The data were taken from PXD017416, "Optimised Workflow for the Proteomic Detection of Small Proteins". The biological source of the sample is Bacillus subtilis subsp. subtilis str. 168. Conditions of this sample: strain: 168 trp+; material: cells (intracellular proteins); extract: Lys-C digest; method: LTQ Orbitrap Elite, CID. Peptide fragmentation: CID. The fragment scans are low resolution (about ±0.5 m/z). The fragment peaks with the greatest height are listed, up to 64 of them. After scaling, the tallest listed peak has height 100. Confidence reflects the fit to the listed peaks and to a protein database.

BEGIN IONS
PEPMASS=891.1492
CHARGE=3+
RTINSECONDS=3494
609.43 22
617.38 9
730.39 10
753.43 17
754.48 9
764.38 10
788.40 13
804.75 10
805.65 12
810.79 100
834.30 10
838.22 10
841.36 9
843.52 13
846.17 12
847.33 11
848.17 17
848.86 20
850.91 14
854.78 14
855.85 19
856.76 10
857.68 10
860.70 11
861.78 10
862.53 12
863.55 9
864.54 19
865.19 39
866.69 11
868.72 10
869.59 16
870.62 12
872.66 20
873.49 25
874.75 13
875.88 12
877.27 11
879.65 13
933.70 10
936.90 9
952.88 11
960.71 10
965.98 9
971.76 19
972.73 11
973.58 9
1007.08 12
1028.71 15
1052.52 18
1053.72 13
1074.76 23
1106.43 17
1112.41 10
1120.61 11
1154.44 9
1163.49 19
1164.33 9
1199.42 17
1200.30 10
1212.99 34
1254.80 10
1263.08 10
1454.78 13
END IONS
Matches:
- LELRQLPSDASEDFVQILRNVTK (99%)
Mods: none; Molecular formula: C117H195N33O38; Calculated monoisotopic mass: 2670.4341 Da; Error: -3.1 ppm; Share of listed intensity explained: 30%; Backbone bonds with an ion: 9 of 22; Protein match: PTS system fructose-specific EIIB component (levE, P26380); Location: 141-163; Species: Bacillus subtilis; Stretches of unproven order: L1-L6, P7-D9, A10-D13, F14-Q16, T22-K23
Matched peaks: {"y14++ or y21+++": 810.79, "b21++": 1212.99, "y8 or b17++": 971.76, "b20++": 1163.49, "b9": 1052.52, "b6": 753.43, "b19++": 1106.43, "b13": 1454.78, "b9 isotope": 1053.72, "y7": 843.52, "y6": 730.39, "b6 isotope": 754.48, "y5": 617.38}